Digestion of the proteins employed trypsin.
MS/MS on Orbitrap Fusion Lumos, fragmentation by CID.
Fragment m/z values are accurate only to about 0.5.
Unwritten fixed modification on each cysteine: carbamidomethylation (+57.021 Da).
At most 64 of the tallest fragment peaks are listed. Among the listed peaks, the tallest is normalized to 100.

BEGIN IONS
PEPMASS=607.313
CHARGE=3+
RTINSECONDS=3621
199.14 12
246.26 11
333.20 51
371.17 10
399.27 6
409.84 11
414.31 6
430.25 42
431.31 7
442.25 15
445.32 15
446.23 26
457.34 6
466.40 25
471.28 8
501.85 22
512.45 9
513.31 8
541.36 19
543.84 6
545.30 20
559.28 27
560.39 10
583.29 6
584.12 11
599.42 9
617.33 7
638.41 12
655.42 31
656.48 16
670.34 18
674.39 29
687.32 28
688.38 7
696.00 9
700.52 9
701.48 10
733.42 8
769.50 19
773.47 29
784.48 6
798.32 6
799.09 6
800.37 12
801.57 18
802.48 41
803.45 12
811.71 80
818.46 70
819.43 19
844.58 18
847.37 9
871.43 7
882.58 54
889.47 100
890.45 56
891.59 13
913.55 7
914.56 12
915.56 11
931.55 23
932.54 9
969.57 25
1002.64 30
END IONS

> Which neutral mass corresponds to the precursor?
Taking the proton mass 1.00728 off the m/z and then multiplying by 3 gives 1818.917 Da.

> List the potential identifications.
1) VVSLANAYISDQEPWK (0.99)

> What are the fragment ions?
199.14 -> b2, 333.20 -> y2, 399.27 -> b4, 409.84 -> b8²⁺, 430.25 -> y3, 431.31 -> y3+i, 445.32 -> y7²⁺, 457.34 -> b9-H2O²⁺, 466.40 -> b9²⁺, 501.85 -> y8²⁺, 559.28 -> y4, 560.39 -> y4+i, 583.29 -> y9²⁺, 638.41 -> b7-NH3, 655.42 -> b7, 656.48 -> b7+i, 670.34 -> y5-NH3, 687.32 -> y5, 688.38 -> y5+i, 696.00 -> b13²⁺, 784.48 -> y6-H2O, 802.48 -> y6, 803.45 -> y6+i, 811.71 -> y14²⁺, 818.46 -> b8, 819.43 -> b8+i, 871.43 -> y7-H2O, 889.47 -> y7, 890.45 -> y7+i, 913.55 -> b9-H2O, 931.55 -> b9, 932.54 -> b9+i, 1002.64 -> y8

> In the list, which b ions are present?
b2, b4, b7, b8, b9 and b13.

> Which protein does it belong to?
Methionine--tRNA ligase (metG, U1EWJ4), residues 466 to 481.

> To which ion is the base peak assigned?
m/z 889.47 = y7; the last 7 residues (SDQEPWK), charge 1+.